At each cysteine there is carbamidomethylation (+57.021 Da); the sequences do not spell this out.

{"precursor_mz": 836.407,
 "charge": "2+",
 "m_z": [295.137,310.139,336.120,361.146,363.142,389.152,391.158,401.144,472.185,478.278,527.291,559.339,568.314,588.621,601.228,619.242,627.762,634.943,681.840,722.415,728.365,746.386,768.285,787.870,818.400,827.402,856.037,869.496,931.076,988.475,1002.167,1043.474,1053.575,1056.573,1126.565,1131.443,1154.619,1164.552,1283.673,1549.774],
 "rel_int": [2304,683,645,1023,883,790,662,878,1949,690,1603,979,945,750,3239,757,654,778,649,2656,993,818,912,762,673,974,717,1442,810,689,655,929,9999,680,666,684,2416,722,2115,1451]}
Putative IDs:
1. EAGMETPSFYSALLR - 0.90
Mods: none
Theoretical neutral mass: 1670.7974 Da
Bonds covered: 5 of 14
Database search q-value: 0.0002
Observed mass: 1670.799 Da
Order not fixed by the main ion series: E1-M4, P7-S8, Y10-R15
Assigned peaks: 389.152 b4, 527.291 y9²⁺, 601.228 b6-H2O, 619.242 b6, 722.415 y6, 827.402 p-H2O²⁺, 869.496 y7, 1053.575 y9, 1154.619 y10, 1283.673 y11

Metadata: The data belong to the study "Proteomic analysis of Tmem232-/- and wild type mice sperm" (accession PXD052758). The sample derives from Mus musculus. Sample details: material: sperm from caudal epididymis; time: 8 weeks old; multiplexed genotypes: Tmem232 knockout and wild type. Peptides were produced with trypsin as the protease. MS/MS acquired on timsTOF Pro. These are deconvoluted peaks, so an ion of higher charge, the precursor included, can appear at its 1+ m/z.